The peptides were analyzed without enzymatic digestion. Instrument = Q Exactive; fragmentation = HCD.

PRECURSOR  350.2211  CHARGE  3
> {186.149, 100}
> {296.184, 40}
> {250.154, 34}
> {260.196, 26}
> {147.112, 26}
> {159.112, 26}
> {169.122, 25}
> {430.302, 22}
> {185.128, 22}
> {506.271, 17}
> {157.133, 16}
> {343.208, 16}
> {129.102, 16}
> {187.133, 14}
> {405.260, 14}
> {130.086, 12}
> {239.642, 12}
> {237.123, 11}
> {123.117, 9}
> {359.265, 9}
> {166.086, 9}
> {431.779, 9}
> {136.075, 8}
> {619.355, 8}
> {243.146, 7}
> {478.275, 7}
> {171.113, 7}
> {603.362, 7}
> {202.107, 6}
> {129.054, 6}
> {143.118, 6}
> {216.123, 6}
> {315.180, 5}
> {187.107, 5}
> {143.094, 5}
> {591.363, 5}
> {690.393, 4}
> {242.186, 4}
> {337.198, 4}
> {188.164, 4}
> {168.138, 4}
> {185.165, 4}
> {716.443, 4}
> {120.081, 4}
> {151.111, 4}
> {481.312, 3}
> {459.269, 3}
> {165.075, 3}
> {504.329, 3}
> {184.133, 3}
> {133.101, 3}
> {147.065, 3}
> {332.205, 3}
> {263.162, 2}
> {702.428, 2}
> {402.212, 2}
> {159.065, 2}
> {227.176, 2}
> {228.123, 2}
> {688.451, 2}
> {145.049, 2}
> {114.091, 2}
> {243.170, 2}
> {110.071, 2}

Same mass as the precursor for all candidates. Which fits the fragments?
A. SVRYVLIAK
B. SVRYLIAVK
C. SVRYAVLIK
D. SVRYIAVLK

Choose D, SVRYIAVLK.

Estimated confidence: 0.99
Peak labels:
147.112 y1
260.196 y2
359.265 y3
430.302 y4
431.779 y7++
481.312 y8++
187.107 b2
343.208 b3
506.271 b4
619.355 b5
690.393 b6
129.102 y1-H2O
130.086 y1-NH3
242.186 y2-H2O
243.170 y2-NH3
159.112 a2
478.275 a4
591.363 a5
136.075 imm Y